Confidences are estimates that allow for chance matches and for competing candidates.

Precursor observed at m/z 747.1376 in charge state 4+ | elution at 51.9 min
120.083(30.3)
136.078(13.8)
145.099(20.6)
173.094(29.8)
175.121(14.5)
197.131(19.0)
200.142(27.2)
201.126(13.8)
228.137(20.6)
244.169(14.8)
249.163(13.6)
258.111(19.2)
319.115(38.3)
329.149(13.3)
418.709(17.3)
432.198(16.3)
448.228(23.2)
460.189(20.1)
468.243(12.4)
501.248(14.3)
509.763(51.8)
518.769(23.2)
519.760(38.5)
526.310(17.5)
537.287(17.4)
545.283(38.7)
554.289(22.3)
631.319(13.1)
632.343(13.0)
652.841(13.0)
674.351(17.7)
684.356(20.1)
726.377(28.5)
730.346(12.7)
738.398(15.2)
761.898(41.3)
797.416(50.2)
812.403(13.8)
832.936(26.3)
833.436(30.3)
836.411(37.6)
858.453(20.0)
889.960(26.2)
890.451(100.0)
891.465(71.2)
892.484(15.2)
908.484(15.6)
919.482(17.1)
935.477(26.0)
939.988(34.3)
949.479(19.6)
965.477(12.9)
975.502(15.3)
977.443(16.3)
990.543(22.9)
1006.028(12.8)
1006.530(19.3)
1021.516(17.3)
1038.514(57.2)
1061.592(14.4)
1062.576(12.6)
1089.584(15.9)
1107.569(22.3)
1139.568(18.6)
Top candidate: ATGGVHNAQVTAVN(+0.98)AAAFDQAVSSLRPM(+15.99)GK
Assignment confidence: very likely, 95%
PTMs: deamidation on N14 and oxidation on M28
Elemental formula: C126H205N39O43S
Calculated mass: 2984.4774 Da
Precursor error: +14.7 ppm
Observed mass: 2984.521 Da
Explained peaks: 448.23 is y4, 990.54 is y9, 1061.59 is y10, 652.84 is y12²⁺, 726.38 is y13²⁺, 761.90 is y14²⁺, 797.42 is y15²⁺, 832.94 is y16²⁺, 890.45 is y17²⁺, 939.99 is y18²⁺, 975.50 is y19²⁺, 684.36 is y20³⁺, 919.48 is y27³⁺, 173.09 is b2, 836.41 is b9, 418.71 is b9²⁺, 935.48 is b10, 468.24 is b10²⁺, 518.77 is b11²⁺, 1107.57 is b12, 554.29 is b12²⁺, 858.45 is y17-CH4SO²⁺, 509.76 is b11-H2O²⁺, 545.28 is b12-H2O²⁺, 145.10 is a2, 200.14 is QV-CO internal, 201.13 is VT internal, 228.14 is QV internal, 258.11 is N(+0.98)AA internal, 329.15 is N(+0.98)AAA internal, 120.08 is imm(F), 833.44 is y16²⁺ isotope

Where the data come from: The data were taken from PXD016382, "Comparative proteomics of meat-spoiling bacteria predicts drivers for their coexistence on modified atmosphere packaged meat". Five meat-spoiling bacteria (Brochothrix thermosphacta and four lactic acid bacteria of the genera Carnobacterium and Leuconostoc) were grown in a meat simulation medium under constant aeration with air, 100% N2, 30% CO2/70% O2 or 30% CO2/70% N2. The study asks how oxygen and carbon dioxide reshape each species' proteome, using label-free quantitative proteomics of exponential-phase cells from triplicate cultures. Sample conditions: material: bacterial cells; medium: meat simulation medium; time: exponential growth phase. Proteolysis: trypsin. The spectra come from Q Exactive HF-X, and fragmentation was by HCD.